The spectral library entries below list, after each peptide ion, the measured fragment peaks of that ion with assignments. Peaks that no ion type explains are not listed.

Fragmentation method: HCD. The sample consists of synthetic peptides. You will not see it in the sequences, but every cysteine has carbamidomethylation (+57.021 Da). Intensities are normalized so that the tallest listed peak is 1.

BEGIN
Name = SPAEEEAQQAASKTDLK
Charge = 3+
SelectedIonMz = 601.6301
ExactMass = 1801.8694
ProductMz, RA, Annotation
129.102, 0.10, y_1-H2O
130.086, 0.03, y_1-NH3
147.113, 0.09, y_1
157.097, 0.24, a_2
173.092, 0.05, internal AE-CO
183.076, 0.05, internal AE-H2O
185.092, 0.26, b_2
200.103, 0.04, internal AQ
201.087, 0.05, internal AE
238.118, 0.03, b_3-H2O
242.186, 0.04, y_2-H2O
256.129, 0.18, b_3
260.197, 0.80, y_2
311.135, 0.18, internal EAQ-H2O
329.146, 0.06, internal EAQ
357.178, 0.03, a_4
381.724, 0.04, y_7++
385.172, 0.18, b_4
417.240, 0.04, y_8++
432.208, 0.04, internal SKTD
476.276, 0.04, y_4
481.270, 0.04, y_9++
514.217, 0.08, b_5
536.787, 0.03, y_10-NH3++
540.270, 0.13, y_15+++
545.299, 0.06, y_10++
572.620, 0.98, y_16+++
580.820, 0.14, y_11++
595.627, 0.50, parent-H2O+++
645.339, 0.22, y_12++
691.400, 0.11, y_6
700.851, 0.06, y_13-H2O++
709.860, 0.61, y_13++
714.295, 0.10, b_7
762.438, 0.18, y_7
763.840, 0.08, b_15-NH3++
765.375, 0.06, y_14-H2O++
765.874, 0.07, y_14-NH3++
772.348, 0.94, b_15++
774.381, 0.51, y_14++
809.900, 1.00, y_15++
833.473, 0.12, y_8
842.354, 0.07, b_8
858.420, 0.04, y_16++
961.536, 0.05, y_9
970.410, 0.03, b_9
1041.442, 0.03, b_10
1112.486, 0.03, b_11
END
Match confidence: very high

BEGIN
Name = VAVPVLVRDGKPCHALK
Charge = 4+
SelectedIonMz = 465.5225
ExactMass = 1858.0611
ProductMz, RA, Annotation
129.102, 0.03, y_1-H2O
130.086, 0.01, y_1-NH3
143.118, 0.12, a_2
147.113, 0.02, y_1
169.134, 0.05, internal VP-CO
171.113, 0.17, b_2
197.129, 0.03, internal VP
270.181, 0.02, b_3
363.192, 0.03, y_6++
398.229, 0.04, y_14++++
398.480, 0.03, y_14++++ isotope
422.996, 0.01, y_15++++
455.750, 0.04, y_8++
498.286, 0.01, y_13+++
530.637, 1.00, y_14+++
563.659, 0.17, y_15+++
587.339, 0.02, y_16+++
640.847, 0.02, y_11++
680.411, 0.02, internal PVLVRD
697.391, 0.12, y_12++
725.377, 0.04, y_6
746.925, 0.07, y_13++
795.452, 0.15, y_14++
END
Match confidence: very high

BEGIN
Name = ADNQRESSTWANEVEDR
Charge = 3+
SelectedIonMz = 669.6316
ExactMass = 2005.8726
ProductMz, RA, Annotation
159.076, 0.03, a_2
159.092, 0.70, immonium W
175.119, 0.13, y_1
186.087, 0.04, internal AN
187.071, 0.04, b_2
244.093, 0.07, internal NE
258.124, 0.04, internal WA
260.139, 0.04, internal TW-CO
288.134, 0.05, internal TW
290.146, 0.14, y_2
315.130, 0.05, internal ANE
372.168, 0.03, y_6-H2O++
381.176, 0.06, y_6++
401.178, 0.05, b_7++
419.188, 0.32, y_3
435.690, 0.03, b_8-H2O++
486.212, 0.09, b_9-H2O++
501.220, 0.08, y_8-NH3++
509.733, 0.09, y_8++
518.257, 0.54, y_4
579.252, 0.20, b_10-H2O++
585.275, 0.04, b_5
588.257, 0.12, b_10++
614.769, 0.08, b_11-H2O++
623.776, 0.09, b_11++
629.289, 0.07, y_5-H2O
647.299, 0.36, y_5
663.634, 0.03, parent-H2O+++
663.959, 0.05, parent-NH3+++
680.799, 0.03, b_12++
681.297, 0.04, b_12++ isotope
714.315, 0.05, b_6
736.809, 0.05, b_13-NH3++
743.333, 0.03, y_6-H2O
744.316, 0.12, y_6-NH3
745.318, 0.15, b_13++
761.342, 1.00, y_6
789.855, 0.04, y_13++
801.348, 0.14, b_7
815.353, 0.17, y_7-NH3
832.380, 0.83, y_7
870.364, 0.05, b_8-H2O
888.379, 0.18, b_8
910.913, 0.08, y_15++
961.433, 0.05, a_9
971.417, 0.19, b_9-H2O
989.428, 0.59, b_9
1001.440, 0.05, y_8-NH3
1018.458, 0.19, y_8
1175.506, 0.13, b_10
1246.542, 0.11, b_11
END
Match confidence: very high